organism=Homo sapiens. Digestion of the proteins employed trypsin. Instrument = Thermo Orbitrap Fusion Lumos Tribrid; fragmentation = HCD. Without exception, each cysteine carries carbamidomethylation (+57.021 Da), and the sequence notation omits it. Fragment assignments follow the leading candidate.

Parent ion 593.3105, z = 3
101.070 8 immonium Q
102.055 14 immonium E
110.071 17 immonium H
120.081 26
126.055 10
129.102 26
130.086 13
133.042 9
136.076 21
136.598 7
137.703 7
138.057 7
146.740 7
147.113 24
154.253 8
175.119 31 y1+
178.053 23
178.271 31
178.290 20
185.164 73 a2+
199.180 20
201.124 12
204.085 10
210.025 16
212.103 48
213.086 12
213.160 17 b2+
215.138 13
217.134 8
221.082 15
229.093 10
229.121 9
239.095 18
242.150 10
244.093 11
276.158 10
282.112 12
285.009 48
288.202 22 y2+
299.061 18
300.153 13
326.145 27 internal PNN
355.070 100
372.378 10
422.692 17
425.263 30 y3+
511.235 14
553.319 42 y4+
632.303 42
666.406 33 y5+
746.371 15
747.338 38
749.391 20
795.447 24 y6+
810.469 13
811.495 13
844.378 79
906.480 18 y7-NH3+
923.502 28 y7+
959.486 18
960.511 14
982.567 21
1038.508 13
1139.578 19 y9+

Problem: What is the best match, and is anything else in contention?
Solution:
- LVPNNTTDQELQHIR | 99%

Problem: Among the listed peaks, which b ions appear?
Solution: b2.